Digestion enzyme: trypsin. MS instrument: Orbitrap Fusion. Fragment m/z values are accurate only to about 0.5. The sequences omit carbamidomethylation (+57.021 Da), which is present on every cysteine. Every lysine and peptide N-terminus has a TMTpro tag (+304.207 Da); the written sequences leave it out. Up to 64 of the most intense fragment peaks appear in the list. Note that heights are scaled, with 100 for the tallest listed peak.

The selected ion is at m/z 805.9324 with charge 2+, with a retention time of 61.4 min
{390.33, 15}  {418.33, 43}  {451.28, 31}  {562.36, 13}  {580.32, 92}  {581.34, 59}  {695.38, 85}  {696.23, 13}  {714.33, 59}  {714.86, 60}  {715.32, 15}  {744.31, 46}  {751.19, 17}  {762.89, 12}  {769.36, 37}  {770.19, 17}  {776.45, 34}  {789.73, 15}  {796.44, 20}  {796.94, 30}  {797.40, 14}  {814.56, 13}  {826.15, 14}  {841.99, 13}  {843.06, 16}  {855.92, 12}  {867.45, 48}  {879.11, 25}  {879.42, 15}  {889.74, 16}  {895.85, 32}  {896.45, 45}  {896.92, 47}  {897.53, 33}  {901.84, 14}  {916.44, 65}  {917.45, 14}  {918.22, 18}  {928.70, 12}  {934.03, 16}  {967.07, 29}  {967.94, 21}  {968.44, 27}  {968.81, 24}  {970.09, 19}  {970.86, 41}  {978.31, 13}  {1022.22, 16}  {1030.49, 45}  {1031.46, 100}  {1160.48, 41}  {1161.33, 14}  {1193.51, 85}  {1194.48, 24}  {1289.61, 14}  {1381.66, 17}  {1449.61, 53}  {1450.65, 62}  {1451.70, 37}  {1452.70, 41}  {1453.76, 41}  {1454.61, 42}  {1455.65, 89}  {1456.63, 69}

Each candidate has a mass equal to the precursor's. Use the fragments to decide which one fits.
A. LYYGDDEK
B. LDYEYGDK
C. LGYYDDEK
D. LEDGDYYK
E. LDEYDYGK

A, peptide LYYGDDEK. b and y ions matched to peaks: 12 for A, 5 for B, 8 for C, 4 for D and 4 for E.

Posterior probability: 99%
Ion assignments: 390.33 -> a1, 418.33 -> b1, 451.28 -> y1, 562.36 -> y2-H2O, 580.32 -> y2, 695.38 -> y3, 696.23 -> y3 isotope, 744.31 -> b3, 796.94 -> parent-H2O++, 867.45 -> y5, 916.44 -> b5, 917.45 -> b5 isotope, 1030.49 -> y6, 1031.46 -> b6, 1160.48 -> b7, 1161.33 -> b7 isotope, 1193.51 -> y7, 1194.48 -> y7 isotope